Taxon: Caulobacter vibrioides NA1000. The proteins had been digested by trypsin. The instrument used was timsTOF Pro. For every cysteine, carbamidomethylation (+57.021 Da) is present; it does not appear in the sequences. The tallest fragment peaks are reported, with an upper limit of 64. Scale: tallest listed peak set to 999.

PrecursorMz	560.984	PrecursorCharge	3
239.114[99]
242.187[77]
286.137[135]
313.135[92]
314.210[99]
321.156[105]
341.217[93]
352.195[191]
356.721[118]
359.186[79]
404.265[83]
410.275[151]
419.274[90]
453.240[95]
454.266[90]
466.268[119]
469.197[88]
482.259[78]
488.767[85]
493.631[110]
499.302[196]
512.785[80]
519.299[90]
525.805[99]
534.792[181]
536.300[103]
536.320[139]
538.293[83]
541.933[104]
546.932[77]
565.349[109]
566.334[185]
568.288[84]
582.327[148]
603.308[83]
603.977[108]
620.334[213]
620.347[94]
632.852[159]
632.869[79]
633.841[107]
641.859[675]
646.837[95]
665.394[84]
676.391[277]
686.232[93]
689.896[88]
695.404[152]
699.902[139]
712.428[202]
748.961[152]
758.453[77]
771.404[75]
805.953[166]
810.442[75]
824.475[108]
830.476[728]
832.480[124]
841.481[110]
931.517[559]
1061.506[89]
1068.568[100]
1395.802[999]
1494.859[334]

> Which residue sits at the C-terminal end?
The residue is arginine (R).

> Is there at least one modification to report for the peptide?
None.

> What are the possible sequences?
1. ADVITLHTPLTDKTR (prob. 0.99)

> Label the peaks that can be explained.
{"239.114": "HT internal", "286.137": "b3", "314.210": "VIT internal", "352.195": "TLH internal", "404.265": "y3", "466.268": "y8++", "482.259": "b5-H2O", "519.299": "y4", "534.792": "y9++", "582.327": "y10-H2O++", "603.308": "y5-NH3", "620.334": "y5", "632.852": "y11-H2O++", "641.859": "y11++", "689.896": "y12-NH3++", "830.476": "y7", "931.517": "y8", "1068.568": "y9", "1395.802": "y12", "1494.859": "y13"}

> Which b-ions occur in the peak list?
b3.

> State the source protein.
D-3-phosphoglycerate dehydrogenase (CCNA_03322, A0A0H3CCT7), residues 197 to 211.